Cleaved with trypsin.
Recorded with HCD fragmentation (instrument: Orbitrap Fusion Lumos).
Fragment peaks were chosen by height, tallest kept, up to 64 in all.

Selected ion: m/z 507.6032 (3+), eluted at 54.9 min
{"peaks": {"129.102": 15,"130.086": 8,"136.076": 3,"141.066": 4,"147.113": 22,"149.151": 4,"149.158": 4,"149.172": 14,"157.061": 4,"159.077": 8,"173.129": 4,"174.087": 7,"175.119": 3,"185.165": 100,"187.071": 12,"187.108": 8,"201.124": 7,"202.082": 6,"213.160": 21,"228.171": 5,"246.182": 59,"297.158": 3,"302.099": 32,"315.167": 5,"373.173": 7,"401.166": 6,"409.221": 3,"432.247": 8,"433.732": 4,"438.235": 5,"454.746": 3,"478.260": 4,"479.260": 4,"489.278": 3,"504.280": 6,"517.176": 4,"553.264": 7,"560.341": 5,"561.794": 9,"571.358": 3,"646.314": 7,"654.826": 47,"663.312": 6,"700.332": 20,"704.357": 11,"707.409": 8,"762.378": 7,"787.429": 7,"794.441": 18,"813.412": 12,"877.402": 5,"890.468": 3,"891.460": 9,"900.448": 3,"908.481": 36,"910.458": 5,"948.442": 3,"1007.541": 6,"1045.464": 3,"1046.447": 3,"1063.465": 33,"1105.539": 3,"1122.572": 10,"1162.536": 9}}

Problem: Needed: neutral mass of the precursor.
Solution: 1519.788 Da, calculated as (m/z − 1.00728) × 3.

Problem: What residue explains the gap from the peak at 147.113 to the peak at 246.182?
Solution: Observed difference: 99.069. Matching residue: valine (V). Residue mass: 99.068.

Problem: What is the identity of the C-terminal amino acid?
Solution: The residue is lysine (K).

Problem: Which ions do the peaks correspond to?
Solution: 147.113 = y1 +K | 246.182 = y2 +V | 432.247 = y4 +AD | 560.341 = y5 +K | 707.409 = y6 +F | 794.441 = y7 +S | 908.481 = y8 +N | 454.746 = y8^2+ | 504.280 = y9^2+ +V | 1122.572 = y10 +D | 561.794 = y10^2+ | 654.826 = y12^2+ +GE | 704.357 = y13^2+ +V | 213.160 = b2 +LV | 129.102 = y1-18 | 130.086 = y1-17 | 228.171 = y2-18 | 890.468 = y8-18 | 891.460 = y8-17 | 646.314 = y12-17^2+ | 185.165 = a2 | 159.077 = internal GE-28 | 187.071 = internal GE | 302.099 = internal GED | 401.166 = internal VGED

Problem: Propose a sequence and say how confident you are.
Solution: {"LVGEDVNSFKADVK": 0.99}
Another precursor seems to contribute: NSLFDYQK [z=2] - 202.082 = b2 | 315.167 = b3 | 438.235 = y3 | 553.264 = y4 | 700.332 = y5 | 813.412 = y6 | 900.448 = y7